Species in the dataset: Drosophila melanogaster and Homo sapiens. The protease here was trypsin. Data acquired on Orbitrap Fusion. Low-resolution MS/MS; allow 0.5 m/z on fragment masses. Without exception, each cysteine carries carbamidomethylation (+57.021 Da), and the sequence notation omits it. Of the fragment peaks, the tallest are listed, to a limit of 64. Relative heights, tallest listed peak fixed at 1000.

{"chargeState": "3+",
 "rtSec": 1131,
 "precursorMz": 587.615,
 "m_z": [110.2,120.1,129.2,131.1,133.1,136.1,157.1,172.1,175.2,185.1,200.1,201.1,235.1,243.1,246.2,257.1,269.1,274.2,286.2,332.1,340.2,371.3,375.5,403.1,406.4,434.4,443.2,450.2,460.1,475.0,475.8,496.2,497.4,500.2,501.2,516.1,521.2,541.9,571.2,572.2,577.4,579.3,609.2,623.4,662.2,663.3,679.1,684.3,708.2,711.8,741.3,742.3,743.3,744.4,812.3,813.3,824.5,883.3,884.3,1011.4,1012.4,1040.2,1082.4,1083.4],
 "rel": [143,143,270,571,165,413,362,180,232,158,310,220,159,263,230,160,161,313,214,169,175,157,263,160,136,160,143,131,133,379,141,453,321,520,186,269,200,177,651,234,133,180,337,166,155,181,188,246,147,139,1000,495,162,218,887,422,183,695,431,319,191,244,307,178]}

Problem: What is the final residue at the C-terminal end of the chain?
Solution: Arginine, symbol R.

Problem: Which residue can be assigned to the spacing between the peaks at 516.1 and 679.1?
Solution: The interval measures 163.0 and matches tyrosine (Y), residue mass 163.1.

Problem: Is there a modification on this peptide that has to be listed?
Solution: No modification to report.

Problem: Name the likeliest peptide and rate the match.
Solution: LCGNAYAQAAGLAGHMR [confident, 99%]

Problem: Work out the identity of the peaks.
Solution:
741.3  y(7)
812.3  y(8)
883.3  y(9)
571.2  y(5)
500.2  y(4)
742.3  y(7) iso1
884.3  y(9) iso1
813.3  y(8) iso1
136.1  imm. Y
475.0  b(9)(2+)
1011.4  y(10)
274.2  b(2)
1082.4  y(11)
516.1  b(5)
684.3  y(6)
572.2  y(5) iso1
175.2  y(1)
744.4  y(15)(2+)
286.2  y(5)(2+)
1012.4  y(10) iso1
679.1  b(6)
501.2  y(4) iso1
824.5  y(16)(2+)
1083.4  y(11) iso1
541.9  y(11)(2+)
623.4  y(12)(2+)
371.3  y(7)(2+)
443.2  y(3)

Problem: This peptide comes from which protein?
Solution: LD35215p (Dmel\CG2129, Q9W3J4, Drosophila melanogaster), residues 440 to 456.

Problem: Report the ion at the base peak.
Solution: Peak at m/z 741.3, assigned y(7): the last 7 residues (GLAGHMR), charge 1+.

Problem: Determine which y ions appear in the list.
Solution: y1, y3, y4, y5, y6, y7, y8, y9, y10, y11, y12, y15 and y16.